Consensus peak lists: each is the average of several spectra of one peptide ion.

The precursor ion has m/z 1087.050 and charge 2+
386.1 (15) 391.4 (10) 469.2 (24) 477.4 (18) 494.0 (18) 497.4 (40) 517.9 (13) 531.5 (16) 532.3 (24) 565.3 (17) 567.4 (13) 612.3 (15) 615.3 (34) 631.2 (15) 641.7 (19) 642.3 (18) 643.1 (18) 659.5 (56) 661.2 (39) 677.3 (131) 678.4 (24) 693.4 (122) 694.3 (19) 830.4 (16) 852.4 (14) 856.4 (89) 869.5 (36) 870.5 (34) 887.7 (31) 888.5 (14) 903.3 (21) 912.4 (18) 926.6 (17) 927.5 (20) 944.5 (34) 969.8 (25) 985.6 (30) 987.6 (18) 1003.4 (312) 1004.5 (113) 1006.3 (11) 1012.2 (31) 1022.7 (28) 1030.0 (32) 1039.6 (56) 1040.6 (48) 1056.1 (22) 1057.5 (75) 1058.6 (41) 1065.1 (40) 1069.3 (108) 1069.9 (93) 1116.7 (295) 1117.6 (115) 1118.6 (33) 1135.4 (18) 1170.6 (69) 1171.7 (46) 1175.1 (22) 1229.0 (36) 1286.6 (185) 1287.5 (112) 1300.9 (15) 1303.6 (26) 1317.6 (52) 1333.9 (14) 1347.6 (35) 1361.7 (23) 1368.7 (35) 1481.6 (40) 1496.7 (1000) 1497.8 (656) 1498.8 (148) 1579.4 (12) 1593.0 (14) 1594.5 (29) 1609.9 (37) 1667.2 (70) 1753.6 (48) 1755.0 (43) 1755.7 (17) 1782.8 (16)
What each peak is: {"693.4": "y6", "856.4": "y7 +Y", "1003.4": "y8 +F", "615.3": "y10²⁺ +II", "1286.6": "y11 +G", "1496.7": "y13 +PL", "1609.9": "y14 +L", "677.3": "b6", "944.5": "b9 +PLG", "1057.5": "b10 +I", "1170.6": "b11 +I", "1317.6": "b12 +F", "869.5": "b8-H2O", "1039.6": "b10-H2O", "678.4": "b6 iso1", "694.3": "y6 iso1", "1004.5": "y8 iso1", "1058.6": "b10 iso1", "1171.7": "b11 iso1", "1287.5": "y11 iso1", "1497.8": "y13 iso1"}
Call: YQQSGLPLGIIFYNSTESR (99%)
PTMs: none
Calculated mass: 2172.0851 Da
Source protein: Putative protein disulfide-isomerase C1F5.02 (SPAC1F5.02, Q10057)
Position in protein: 244-262
Species: Schizosaccharomyces pombe

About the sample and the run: The sample comes from Schizosaccharomyces pombe. Method used for fragmentation: CID. MS2 resolution: low (0.5 m/z tolerance).